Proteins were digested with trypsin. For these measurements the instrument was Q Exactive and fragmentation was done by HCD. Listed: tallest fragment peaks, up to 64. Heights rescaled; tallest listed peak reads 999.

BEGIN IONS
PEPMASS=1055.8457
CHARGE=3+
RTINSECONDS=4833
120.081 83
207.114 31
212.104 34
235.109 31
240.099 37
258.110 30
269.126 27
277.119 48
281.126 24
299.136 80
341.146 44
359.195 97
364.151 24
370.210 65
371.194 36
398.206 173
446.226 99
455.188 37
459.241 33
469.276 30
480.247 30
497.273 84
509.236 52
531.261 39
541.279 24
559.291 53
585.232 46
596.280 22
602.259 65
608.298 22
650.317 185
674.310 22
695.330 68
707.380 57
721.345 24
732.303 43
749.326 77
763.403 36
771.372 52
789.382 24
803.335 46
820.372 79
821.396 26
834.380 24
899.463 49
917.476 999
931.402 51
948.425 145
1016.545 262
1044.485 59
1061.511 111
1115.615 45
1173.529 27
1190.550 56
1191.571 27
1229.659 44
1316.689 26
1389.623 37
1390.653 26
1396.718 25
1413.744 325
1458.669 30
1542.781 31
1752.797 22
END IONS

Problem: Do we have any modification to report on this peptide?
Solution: No reportable modification.

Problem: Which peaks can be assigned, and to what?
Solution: 359.195 is y3 +PDK; 446.226 is y4 +S; 650.317 is y6 +GF; 763.403 is y7 +I; 917.476 is y9 +PG; 459.241 is y9++; 1016.545 is y10 +V; 1115.615 is y11 +V; 1229.659 is y12 +N; 1316.689 is y13 +S; 1413.744 is y14 +P; 707.380 is y14++; 1542.781 is y15 +E; 212.104 is b2 +NP; 341.146 is b3 +E; 455.188 is b4 +N; 602.259 is b5 +F; 749.326 is b6 +F; 820.372 is b7 +A; 948.425 is b8 +Q; 1061.511 is b9 +I; 1190.550 is b10 +E; 1752.797 is b15; 899.463 is y9-H2O; 1396.718 is y14-NH3; 585.232 is b5-NH3; 732.303 is b6-NH3; 803.335 is b7-NH3; 931.402 is b8-NH3; 1044.485 is b9-NH3; 1173.529 is b10-NH3; 1458.669 is b13-H2O; 207.114 is int(SF-CO); 235.109 is int(SF); 240.099 is int(EQ-H2O); 258.110 is int(EQ); 277.119 is int(FE); 281.126 is int(PSN-H2O); 299.136 is int(PSN); 364.151 is int(SFE); 371.194 is int(QIE); 398.206 is int(PSNV); 497.273 is int(PSNVV); 559.291 is int(PGIGFS); 120.081 is immonium F

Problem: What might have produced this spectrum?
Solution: NPENFFAQIEQASFEPSNVVPGIGFSPDK
Assignment confidence: 99%

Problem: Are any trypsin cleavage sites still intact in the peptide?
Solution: None present.

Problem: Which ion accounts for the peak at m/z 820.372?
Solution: The ion at m/z 820.372 is b7, corresponding to the first 7 residues (NPENFFA), charge 1+.

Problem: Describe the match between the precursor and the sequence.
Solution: Compared with the calculated m/z (1055.8436), the error amounts to +1.9 ppm.